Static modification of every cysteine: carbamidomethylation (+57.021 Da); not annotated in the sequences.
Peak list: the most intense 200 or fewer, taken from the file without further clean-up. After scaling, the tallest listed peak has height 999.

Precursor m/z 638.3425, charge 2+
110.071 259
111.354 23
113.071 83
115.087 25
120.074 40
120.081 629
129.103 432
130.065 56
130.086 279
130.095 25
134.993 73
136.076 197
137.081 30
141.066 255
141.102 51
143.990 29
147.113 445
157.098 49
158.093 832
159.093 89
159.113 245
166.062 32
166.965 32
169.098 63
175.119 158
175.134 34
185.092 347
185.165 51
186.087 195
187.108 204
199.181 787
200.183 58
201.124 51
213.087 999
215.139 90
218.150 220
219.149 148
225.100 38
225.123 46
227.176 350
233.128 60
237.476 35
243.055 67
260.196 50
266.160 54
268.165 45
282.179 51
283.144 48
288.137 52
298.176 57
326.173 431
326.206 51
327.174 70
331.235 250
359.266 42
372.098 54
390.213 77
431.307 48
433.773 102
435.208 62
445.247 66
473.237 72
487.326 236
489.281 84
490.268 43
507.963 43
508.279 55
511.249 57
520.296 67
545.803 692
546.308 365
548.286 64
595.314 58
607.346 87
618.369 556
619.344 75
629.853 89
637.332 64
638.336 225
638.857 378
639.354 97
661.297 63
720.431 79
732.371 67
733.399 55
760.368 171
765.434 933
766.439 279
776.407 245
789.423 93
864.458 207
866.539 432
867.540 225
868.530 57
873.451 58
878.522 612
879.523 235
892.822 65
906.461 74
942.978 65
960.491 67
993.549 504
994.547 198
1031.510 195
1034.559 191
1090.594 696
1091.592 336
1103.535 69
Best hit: NAPDIFMGVLAK
How sure: 99%
Modifications: none
Elemental formula: C58H94N14O16S
Monoisotopic mass: 1274.6693 Da
Species: Homo sapiens
Observed mass: 1274.670 Da
Peak identities: 120.081 immonium F, 129.103 y(1)-H2O+, 130.086 y(1)-NH3+, 141.102 int AP-CO, 147.113 y(1)+, 157.098 int GV, 158.093 a(2)+, 169.098 int AP, 185.092 int PD-CO, 186.087 b(2)+, 201.124 y(2)-NH3+, 213.087 int PD, 218.150 y(2)+, 283.144 b(3)+, 288.137 int MGV, 326.173 int PDI, 327.174 int PDI iso1, 331.235 y(3)+, 435.208 int FMGV, 473.237 int PDIF, 487.326 y(5)+, 511.249 b(5)+, 545.803 y(10)++, 546.308 y(10)++ iso1, 618.369 y(6)+, 765.434 y(7)+, 766.439 y(7)+ iso1, 878.522 y(8)+, 879.523 y(8)+ iso1, 993.549 y(9)+, 994.547 y(9)+ iso1, 1090.594 y(10)+, 1091.592 y(10)+ iso1

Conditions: Sampled organism(s): Homo sapiens. The experiment used HCD for fragmentation.